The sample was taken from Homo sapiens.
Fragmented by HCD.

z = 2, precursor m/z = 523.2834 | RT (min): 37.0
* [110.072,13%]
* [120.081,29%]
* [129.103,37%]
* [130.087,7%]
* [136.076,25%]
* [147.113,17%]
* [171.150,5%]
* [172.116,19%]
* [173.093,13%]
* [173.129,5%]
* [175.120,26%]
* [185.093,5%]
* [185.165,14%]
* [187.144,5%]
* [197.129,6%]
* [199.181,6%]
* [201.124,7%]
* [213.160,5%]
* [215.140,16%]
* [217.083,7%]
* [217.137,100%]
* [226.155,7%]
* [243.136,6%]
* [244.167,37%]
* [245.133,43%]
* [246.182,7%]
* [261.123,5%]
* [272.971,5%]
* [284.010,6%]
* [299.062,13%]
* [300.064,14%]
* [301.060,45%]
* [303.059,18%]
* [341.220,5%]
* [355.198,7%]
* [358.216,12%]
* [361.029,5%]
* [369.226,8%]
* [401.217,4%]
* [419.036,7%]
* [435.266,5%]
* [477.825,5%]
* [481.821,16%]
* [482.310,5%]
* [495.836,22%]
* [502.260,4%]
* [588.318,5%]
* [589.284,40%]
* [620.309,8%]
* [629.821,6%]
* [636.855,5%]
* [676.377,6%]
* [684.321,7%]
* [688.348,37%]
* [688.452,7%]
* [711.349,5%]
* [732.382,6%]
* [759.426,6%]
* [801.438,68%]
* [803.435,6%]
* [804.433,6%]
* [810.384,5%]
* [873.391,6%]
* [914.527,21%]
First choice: MLLVSEEPK
Posterior probability: 99%
Other candidates: none close
Modifications: none | Chemical formula: C46H80N10O15S | Calculated monoisotopic mass: 1044.5525 Da | Precursor mass error: -0.3 ppm | Share of listed intensity explained: 50% | Organism: Homo sapiens | Measured neutral mass: 1044.552 Da
Annotation:
y1-H2O+ 129.103
y1-NH3+ 130.087
y1+ 147.113
int LV-CO 185.165
int LV 213.160
int SE 217.083
a2+ 217.137
y2-H2O+ 226.155
y2+ 244.167
b2+ 245.133
y3-H2O+ 355.198
b3+ 358.216
y7++ 401.217
y5+ 589.284
y6+ 688.348
y7+ 801.438
y8+ 914.527